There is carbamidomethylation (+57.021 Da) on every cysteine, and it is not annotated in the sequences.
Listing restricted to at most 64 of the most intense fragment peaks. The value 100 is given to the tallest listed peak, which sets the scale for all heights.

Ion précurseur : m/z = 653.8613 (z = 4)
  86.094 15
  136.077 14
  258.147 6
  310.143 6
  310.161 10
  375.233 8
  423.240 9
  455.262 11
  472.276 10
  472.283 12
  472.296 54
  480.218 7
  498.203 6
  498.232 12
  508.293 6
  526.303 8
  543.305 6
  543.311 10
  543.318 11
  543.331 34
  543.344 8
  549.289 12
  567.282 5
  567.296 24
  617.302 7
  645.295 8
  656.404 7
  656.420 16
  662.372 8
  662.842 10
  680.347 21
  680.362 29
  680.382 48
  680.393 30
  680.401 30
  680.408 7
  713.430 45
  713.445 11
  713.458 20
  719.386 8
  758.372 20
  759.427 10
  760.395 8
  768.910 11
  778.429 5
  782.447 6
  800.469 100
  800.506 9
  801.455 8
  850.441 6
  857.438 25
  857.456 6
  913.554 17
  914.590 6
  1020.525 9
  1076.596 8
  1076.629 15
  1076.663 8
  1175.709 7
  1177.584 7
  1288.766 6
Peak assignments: 375.23 (y3), 472.28 (y4), 543.33 (y5), 656.40 (y6), 713.43 (y7), 800.47 (y8), 913.55 (y9), 1076.60 (y10), 1288.77 (y12), 423.24 (b4), 567.28 (b6), 680.38 (b7), 1177.58 (b12), 662.84 (b13++), 719.39 (b14++), 768.91 (b15++), 850.44 (b16++), 455.26 (y4-NH3), 526.30 (y5-NH3), 782.45 (y8-H2O), 549.29 (b6-H2O), 662.37 (b7-H2O), 759.43 (b8-H2O), 258.15 (int(ISG)), 86.09 (L/I immonium), 136.08 (Y immonium)
Leading candidate: TAHISGLPPSTDFIVYLSGLAPSIR (high)
Molecular formula: C120H190N30O35 | Calculated mass: 2611.4010 Da | Precursor mass error: +5.8 ppm | Explained intensity: 48% | Cleavages seen: 14 of 24 | Species: Homo sapiens | Residues whose order the peaks leave open: T1-I4, S5-G6, P8-D12, S23-R25

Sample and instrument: The analysed material came from Homo sapiens. Enzyme: trypsin. Measured on TripleTOF 5600.